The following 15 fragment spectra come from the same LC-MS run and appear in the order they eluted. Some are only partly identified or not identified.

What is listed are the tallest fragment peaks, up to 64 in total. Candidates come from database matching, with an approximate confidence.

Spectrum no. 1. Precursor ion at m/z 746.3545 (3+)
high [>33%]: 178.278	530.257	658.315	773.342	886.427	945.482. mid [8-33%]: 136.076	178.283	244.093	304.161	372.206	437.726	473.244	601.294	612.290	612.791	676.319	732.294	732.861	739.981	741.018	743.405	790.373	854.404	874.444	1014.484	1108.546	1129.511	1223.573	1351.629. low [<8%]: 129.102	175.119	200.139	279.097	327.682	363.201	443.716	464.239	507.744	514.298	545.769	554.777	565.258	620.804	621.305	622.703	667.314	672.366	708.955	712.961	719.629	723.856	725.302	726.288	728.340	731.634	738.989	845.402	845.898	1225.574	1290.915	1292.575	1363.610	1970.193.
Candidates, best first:
1. M[Oxidation]AAPRAFISFDFDHNEPQK, probability 60%
Neutral mass: 2236.042 Da
Labelled peaks: 874.444 = b8 | 1108.546 = b10 | 1129.511 = y9 | 612.791 = b11^2 13C | 612.290 = b11^2 | 1223.573 = b11 | 437.726 = b8^2 | 554.777 = b10^2 | 507.744 = y8^2 | 545.769 = b10-18^2 | 565.258 = y9^2 | 129.102 = y1-18 | 1363.610 = y11

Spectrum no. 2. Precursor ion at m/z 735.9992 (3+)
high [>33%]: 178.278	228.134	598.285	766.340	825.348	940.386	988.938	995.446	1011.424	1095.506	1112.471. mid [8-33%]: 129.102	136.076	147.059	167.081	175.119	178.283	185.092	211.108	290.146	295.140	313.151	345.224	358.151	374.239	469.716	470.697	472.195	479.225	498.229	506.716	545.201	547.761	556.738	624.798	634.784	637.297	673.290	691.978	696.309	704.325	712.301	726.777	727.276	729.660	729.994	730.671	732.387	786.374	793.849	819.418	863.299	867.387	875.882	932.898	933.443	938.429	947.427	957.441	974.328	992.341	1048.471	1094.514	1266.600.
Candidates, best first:
1. KEEGPYYAGVTAC[+71.0371]EM[+15.9949]TVDR, probability 90%
Neutral mass: 2204.976 Da
Labelled peaks: 940.386 = y7 | 228.134 = AGV internal | 995.446 = b9 | 1011.424 = y8 | 1112.471 = y9 | 766.340 = y6 | 598.285 = b11^2 | 1094.514 = b10 | 175.119 = y1 | 470.697 = y7^2 | 729.994 = precursor-18^3 | 547.761 = b10^2 | 136.076 = immonium Y | 704.325 = b6 | 637.297 = y5 | 624.798 = b12-18^2 | 938.429 = b8 | 290.146 = y2 | 634.784 = y11^2 | 469.716 = b8^2 | 1266.600 = b12 | 556.738 = y9^2 | 947.427 = y8-64 | 1048.471 = y9-64 | 867.387 = b7 | 498.229 = b9^2 | 185.092 = b3-18^2

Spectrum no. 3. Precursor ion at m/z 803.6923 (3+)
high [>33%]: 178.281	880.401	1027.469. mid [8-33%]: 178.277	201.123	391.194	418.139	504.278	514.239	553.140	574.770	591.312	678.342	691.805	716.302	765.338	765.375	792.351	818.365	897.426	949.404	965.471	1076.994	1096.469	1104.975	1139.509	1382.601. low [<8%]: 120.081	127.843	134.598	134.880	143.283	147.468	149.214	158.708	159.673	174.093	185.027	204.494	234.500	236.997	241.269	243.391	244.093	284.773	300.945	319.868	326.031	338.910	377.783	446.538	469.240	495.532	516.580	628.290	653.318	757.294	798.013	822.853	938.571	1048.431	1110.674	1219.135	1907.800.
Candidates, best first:
1. VTIAEHANEC[+71.0371]NEFDSSSIESR, probability 90%
Neutral mass: 2408.055 Da
Labelled peaks: 880.401 = y8 | 1027.469 = y9 | 691.805 = b12^2 | 765.375 = y7 | 678.342 = y6 | 965.471 = b9 | 1104.975 = y19^2 | 391.194 = y3 | 1382.601 = b12 | 591.312 = y5 | 201.123 = b2 | 504.278 = y4 | 765.338 = b13^2 | 514.239 = y9^2 | 1096.469 = y19-17^2 | 1139.509 = b10 | 418.139 = NEC[+71.0371] internal | 244.093 = NE internal | 798.013 = precursor-17^3 | 1048.431 = y18^2 | 822.853 = b14^2 | 120.081 = immonium F

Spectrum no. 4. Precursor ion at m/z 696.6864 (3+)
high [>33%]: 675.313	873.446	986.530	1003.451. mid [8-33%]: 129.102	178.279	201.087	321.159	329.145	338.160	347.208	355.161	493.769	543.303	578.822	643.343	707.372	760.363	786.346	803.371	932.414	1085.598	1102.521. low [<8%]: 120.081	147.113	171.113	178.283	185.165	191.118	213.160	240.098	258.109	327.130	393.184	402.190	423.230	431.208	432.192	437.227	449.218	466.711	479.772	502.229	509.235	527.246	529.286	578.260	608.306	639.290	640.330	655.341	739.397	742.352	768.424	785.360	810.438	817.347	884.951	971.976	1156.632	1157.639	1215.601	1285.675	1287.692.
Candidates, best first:
1. AFKPNDSILVAEQPEQC[+71.0371]K, probability 90%
Neutral mass: 2087.037 Da
Labelled peaks: 675.313 = y5 | 1003.451 = y8 | 986.530 = b9 | 873.446 = b8 | 932.414 = y7 | 493.769 = b9^2 | 321.159 = y2 | 1102.521 = y9 | 543.303 = b10^2 | 1085.598 = b10 | 803.371 = y6 | 129.102 = y1-18 | 338.160 = y5^2 | 707.372 = b13^2 | 643.343 = b12^2 | 786.346 = y6-17 | 329.145 = AEQ internal | 760.363 = b7 | 201.087 = AE internal | 355.161 = EQP internal | 578.822 = b11^2 | 347.208 = b3 | 502.229 = y8^2 | 449.218 = y3 | 1285.675 = b12 | 393.184 = y6-18^2 | 147.113 = y1 | 402.190 = y6^2 | 1215.601 = y10 | 240.098 = EQ-18 internal | 466.711 = y7^2 | 640.330 = PNDSIL internal | 437.227 = b8^2 | 608.306 = y10^2 | 527.246 = PNDSI internal | 258.109 = EQ internal | 185.165 = LV-28 internal | 785.360 = y6-18 | 1156.632 = b11 | 578.260 = y4 | 213.160 = LV internal | 431.208 = y3-18 | 742.352 = b7-18 | 120.081 = immonium F | 432.192 = y3-17 | 191.118 = a2 | 171.113 = VA internal | 327.130 = PND internal

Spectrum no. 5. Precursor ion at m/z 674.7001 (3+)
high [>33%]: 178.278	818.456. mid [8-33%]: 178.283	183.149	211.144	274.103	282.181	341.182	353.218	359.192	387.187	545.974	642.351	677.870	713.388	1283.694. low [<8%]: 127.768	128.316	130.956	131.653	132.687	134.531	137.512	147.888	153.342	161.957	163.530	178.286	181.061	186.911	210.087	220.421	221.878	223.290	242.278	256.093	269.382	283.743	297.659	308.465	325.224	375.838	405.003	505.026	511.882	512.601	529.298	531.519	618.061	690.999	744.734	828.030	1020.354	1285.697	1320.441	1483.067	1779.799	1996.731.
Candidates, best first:
1. ESGLPIAAPSANLSGKPSPTK, probability 90%
Matched intensity: 52% | Neutral mass: 2021.078 Da
Labelled peaks: 818.456 = y17^2 | 642.351 = y13^2 | 713.388 = y15^2 | 183.149 = LP-28 internal | 359.192 = a4 | 274.103 = b3 | 677.870 = y14^2 | 353.218 = PIAA internal | 282.181 = PIA internal | 211.144 = LP internal | 1283.694 = y13 | 387.187 = b4 | 256.093 = b3-18 | 529.298 = y5

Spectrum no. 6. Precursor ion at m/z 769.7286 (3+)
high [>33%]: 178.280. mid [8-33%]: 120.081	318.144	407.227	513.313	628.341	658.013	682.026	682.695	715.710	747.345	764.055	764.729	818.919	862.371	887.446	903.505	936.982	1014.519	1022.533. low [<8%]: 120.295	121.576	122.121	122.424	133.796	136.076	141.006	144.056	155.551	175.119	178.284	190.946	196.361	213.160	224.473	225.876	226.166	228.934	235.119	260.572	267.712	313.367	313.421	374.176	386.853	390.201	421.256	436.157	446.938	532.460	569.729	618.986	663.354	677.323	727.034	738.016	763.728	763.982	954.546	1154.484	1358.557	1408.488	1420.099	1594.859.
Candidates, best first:
1. YTAVVHGLISHDDGTIDAPIGR, probability 90%
Matched intensity: 31% | Neutral mass: 2306.164 Da
Labelled peaks: 887.446 = y17^2 | 513.313 = y5 | 628.341 = y6 | 936.982 = y18^2 | 318.144 = b3-18 | 764.055 = precursor-17^3 | 658.013 = y19^3 | 1014.519 = y10 | 818.919 = y16^2 | 677.323 = y13^2 | 421.256 = HGLI internal | 763.728 = precursor-18^3 | 954.546 = b9 | 136.076 = immonium Y | 175.119 = y1

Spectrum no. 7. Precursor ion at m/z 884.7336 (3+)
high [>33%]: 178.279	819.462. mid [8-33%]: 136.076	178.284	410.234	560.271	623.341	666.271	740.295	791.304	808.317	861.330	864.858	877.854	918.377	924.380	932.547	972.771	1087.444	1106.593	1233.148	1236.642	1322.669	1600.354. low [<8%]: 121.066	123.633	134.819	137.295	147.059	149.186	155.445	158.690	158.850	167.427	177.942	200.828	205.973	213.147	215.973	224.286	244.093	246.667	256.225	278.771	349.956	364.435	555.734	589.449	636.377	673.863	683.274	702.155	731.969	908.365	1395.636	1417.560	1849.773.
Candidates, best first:
1. SSHEQNGPSYNESEC[+71.0371]LPVYEAIK, probability 90%
Neutral mass: 2651.179 Da
Labelled peaks: 819.462 = y7 | 932.547 = y8 | 1106.593 = y9 | 1322.669 = y11 | 136.076 = immonium Y | 560.271 = PVYEA internal | 924.380 = b9 | 740.295 = b7 | 1087.444 = b10 | 410.234 = y7^2 | 623.341 = y5 | 683.274 = b6 | 1417.560 = b13 | 908.365 = b16-18^2

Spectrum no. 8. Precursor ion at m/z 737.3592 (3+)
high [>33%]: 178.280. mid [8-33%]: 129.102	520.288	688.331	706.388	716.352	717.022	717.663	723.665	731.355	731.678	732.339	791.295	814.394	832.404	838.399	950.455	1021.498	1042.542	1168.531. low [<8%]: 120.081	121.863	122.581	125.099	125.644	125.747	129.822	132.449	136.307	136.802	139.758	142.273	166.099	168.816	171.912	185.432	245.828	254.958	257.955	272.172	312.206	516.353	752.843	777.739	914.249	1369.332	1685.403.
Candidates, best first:
1. KVTDATDTPIM[Oxidation]ADESVFTPR, probability 90%
Matched intensity: 33% | Neutral mass: 2209.056 Da
Labelled peaks: 832.404 = b8 | 1021.498 = y9 | 1042.542 = b10 | 520.288 = y4 | 706.388 = y6 | 814.394 = b8-18 | 1168.531 = y10 | 731.355 = b7 | 731.678 = precursor-17^3 | 688.331 = b13^2 | 950.455 = y8 | 752.843 = b14^2 | 272.172 = y2 | 120.081 = immonium F

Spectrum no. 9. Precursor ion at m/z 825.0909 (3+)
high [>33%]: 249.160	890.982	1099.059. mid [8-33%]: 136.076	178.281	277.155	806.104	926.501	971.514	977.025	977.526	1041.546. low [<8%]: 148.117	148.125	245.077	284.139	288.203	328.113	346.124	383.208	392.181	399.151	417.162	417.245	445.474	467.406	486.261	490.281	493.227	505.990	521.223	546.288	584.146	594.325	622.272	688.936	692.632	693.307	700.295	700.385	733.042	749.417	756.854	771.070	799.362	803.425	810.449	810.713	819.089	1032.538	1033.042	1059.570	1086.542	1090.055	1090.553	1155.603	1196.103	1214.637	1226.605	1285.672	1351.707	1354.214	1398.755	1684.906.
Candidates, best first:
1. YIDETAPWVLAKDPAKEEELR, probability 99%
Matched intensity: 83% | Neutral mass: 2472.251 Da
Labelled peaks: 1099.059 = y19^2 | 249.160 = a2 | 890.982 = y15^2 | 136.076 = immonium Y | 977.526 = y17^2 13C | 971.514 = y8 | 977.025 = y17^2 | 926.501 = y16^2 | 277.155 = b2 | 1041.546 = y18^2 | 1398.755 = y12 | 1090.553 = y19-17^2 | 392.181 = b3 | 486.261 = y8^2 | 1086.542 = y9 | 1285.672 = y11 | 284.139 = PW internal | 1214.637 = y10 | 749.417 = y13^2 | 288.203 = y2 | 521.223 = b4 | 1155.603 = y20^2 | 245.077 = DE internal | 819.089 = precursor-18^3 | 346.124 = DET internal | 1033.042 = y18-17^2 | 383.208 = PWV internal | 1090.055 = y19-18^2 | 622.272 = b5 | 693.307 = b6 | 493.227 = a4 | 1032.538 = y18-18^2 | 733.042 = y19^3 | 417.162 = DETA internal | 546.288 = y4 | 328.113 = DET-18 internal | 803.425 = y6 | 417.245 = y3

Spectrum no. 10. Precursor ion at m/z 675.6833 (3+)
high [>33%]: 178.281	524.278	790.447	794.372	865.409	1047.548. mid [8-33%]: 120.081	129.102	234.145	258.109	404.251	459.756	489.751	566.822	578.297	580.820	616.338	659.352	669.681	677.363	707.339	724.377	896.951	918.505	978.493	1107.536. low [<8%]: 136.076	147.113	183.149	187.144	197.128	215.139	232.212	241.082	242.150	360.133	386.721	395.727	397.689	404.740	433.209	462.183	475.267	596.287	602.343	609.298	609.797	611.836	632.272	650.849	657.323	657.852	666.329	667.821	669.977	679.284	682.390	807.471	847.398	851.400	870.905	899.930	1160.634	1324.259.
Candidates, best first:
1. KGFAATTIQEIASEC[+71.0371]GISK, probability 90%
Neutral mass: 2024.028 Da
Labelled peaks: 865.409 = y8 | 794.372 = y7 | 1047.548 = b10 | 524.278 = b10^2 | 790.447 = b8 | 707.339 = y6 | 580.820 = b11^2 | 677.363 = b7 | 978.493 = y9 | 234.145 = y2 | 578.297 = y5 | 918.505 = b9 | 258.109 = QE internal | 616.338 = b12^2 | 1107.536 = y10 | 459.756 = b9^2 | 129.102 = y1-18 | 404.251 = y4 | 659.352 = b7-18 | 120.081 = immonium F | 489.751 = y9^2 | 669.681 = precursor-18^3 | 724.377 = b14^2 | 609.797 = y11-18^2 13C | 215.139 = TI internal | 609.298 = y11-18^2 | 847.398 = y8-18 | 147.113 = y1 | 386.721 = b8-18^2 | 395.727 = b8^2 | 475.267 = b5 | 1160.634 = b11 | 397.689 = y7^2 | 433.209 = y8^2 | 650.849 = b13-18^2 | 242.150 = IQ internal | 197.128 = TI-18 internal | 666.329 = y12-17^2 | 187.144 = TI-28 internal

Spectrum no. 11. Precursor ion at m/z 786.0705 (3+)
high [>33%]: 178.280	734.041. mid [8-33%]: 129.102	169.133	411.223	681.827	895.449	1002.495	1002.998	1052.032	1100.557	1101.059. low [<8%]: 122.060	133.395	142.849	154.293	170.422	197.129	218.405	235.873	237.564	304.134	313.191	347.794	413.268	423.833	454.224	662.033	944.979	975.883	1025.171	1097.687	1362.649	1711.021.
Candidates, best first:
1. GVPVDVINTVHYGTC[+71.0371]NGAEVLK, probability 90%
Neutral mass: 2355.190 Da
Labelled peaks: 734.041 = y20^3 | 1101.059 = y20^2 13C | 1002.998 = y18^2 13C | 895.449 = y16^2 | 1002.495 = y18^2 | 1100.557 = y20^2 | 1052.032 = y19^2 | 681.827 = y12^2 | 129.102 = a2 | 411.223 = VPVD internal | 944.979 = y17^2 | 1362.649 = y12

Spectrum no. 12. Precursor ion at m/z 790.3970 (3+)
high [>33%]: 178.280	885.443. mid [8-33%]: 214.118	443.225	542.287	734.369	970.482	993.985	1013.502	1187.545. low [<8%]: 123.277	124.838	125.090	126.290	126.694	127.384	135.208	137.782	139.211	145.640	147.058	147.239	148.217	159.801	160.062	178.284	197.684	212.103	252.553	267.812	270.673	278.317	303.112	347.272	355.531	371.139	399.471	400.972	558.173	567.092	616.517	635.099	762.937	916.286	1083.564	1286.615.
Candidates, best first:
1. VNVGEETLQIVC[+71.0371]GAPNVDQGQK, probability 90%
Neutral mass: 2368.169 Da
Labelled peaks: 885.443 = y8 | 1013.502 = y10 | 1187.545 = y11 | 443.225 = y8^2 | 214.118 = b2 | 970.482 = b9 | 1083.564 = b10 | 1286.615 = y12 | 303.112 = C[+71.0371]GA internal

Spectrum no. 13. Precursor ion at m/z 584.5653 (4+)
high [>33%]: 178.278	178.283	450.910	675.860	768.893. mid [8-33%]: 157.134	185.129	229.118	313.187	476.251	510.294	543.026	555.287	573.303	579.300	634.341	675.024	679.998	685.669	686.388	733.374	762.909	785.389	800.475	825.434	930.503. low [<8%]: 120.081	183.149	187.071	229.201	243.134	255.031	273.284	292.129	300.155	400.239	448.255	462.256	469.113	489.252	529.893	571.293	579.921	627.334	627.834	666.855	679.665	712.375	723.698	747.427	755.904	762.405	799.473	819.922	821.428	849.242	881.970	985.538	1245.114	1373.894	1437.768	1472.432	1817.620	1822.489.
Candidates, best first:
1. [+42.0106]-MKSLLAIYPGSIVSEELC[+71.0371]IR, probability 45%
2. ALQYPILADPLSNLRNGVHDK with an M+1 precursor, probability 25%
Another sequence also explains some of the peaks.
Neutral mass: 2334.232 Da
Labelled peaks (first sequence): 768.893 = y13^2 | 686.388 = b6 | 825.434 = y14^2 | 799.473 = b7 | 462.256 = y3 | 400.239 = b7^2

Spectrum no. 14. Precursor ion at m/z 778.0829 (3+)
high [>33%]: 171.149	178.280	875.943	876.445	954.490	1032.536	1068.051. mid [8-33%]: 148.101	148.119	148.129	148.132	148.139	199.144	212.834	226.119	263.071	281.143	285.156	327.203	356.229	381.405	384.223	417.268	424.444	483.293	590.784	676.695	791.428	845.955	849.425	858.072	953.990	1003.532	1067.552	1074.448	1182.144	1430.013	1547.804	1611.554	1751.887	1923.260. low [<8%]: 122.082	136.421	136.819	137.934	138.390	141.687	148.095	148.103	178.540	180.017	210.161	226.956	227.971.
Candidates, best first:
1. VVAGVGVPQITAIYDC[+71.0371]ATEARK, probability 90%
Neutral mass: 2331.227 Da
Labelled peaks: 876.445 = y15^2 13C | 875.943 = y15^2 | 1068.051 = y20^2 13C | 171.149 = a2 | 953.990 = y17^2 | 1067.552 = y20^2 | 199.144 = b2 | 327.203 = b4 | 849.425 = y7 | 285.156 = AGVG internal | 1003.532 = y18^2 | 483.293 = b6

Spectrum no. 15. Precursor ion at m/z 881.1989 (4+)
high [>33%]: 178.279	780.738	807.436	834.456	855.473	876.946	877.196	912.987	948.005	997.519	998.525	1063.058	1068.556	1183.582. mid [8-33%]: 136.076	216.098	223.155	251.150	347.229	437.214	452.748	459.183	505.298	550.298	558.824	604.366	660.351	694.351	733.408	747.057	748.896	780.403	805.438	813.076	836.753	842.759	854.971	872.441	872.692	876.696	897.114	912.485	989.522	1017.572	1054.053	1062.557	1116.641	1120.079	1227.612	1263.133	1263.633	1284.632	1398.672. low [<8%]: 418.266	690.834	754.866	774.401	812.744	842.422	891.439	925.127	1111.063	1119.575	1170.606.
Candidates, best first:
1. HLADISGLPLVGADHLVDATQNTDAYTEVSASLK, probability 99%
Matched intensity: 87% | Neutral mass: 3520.766 Da
Labelled peaks: 877.196 = precursor-17^4 13C | 876.946 = precursor-17^4 | 834.456 = y8 | 998.525 = b20^2 | 997.519 = y9 | 780.738 = b23^3 13C | 1183.582 = y11 | 1063.058 = b21^2 13C | 912.987 = b18^2 13C | 807.436 = b8 | 855.473 = b17^2 13C | 948.005 = b19^2 | 1068.556 = y10 | 876.696 = precursor-18^4 | 854.971 = b17^2 | 505.298 = y5 | 733.408 = y7 | 1062.557 = b21^2 | 912.485 = b18^2 | 251.150 = b2 | 989.522 = b20-18^2 | 694.351 = b7 | 780.403 = b23^3 | 1263.633 = b25^2 13C | 842.759 = b25^3 13C | 604.366 = y6 | 805.438 = b16^2 | 1284.632 = y12 | 136.076 = immonium Y | 452.748 = b9^2 | 347.229 = y3 | 1120.079 = b22^2 13C | 1054.053 = b21-17^2 | 1398.672 = y13 | 748.896 = b15^2 | 223.155 = a2 | 558.824 = b11^2 | 216.098 = NT internal | 437.214 = b4 | 459.183 = QNTD internal | 1263.133 = b25^2 | 1017.572 = b10 | 1227.612 = b24^2 | 1116.641 = b11 | 550.298 = b5 | 1119.575 = b22^2 | 418.266 = y4 | 1111.063 = b22-17^2 | 690.834 = y13-18^2 | 842.422 = b25^3 | 754.866 = y14-18^2

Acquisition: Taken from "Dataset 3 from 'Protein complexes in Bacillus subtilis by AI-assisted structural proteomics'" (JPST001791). Sample from Bacillus subtilis subsp. subtilis str. 168. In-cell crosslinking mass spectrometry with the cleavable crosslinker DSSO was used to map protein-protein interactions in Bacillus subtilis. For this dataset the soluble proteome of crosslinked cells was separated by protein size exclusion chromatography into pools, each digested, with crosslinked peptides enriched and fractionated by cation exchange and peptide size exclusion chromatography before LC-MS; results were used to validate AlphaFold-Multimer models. Experimental condition: strain: 168; material: cells, soluble proteome; treatment: in-cell crosslinking with DSSO; extract: crosslinked peptides enriched by cation exchange and size exclusion chromatography. Cleaved with trypsin. Data acquired on Orbitrap Fusion Lumos.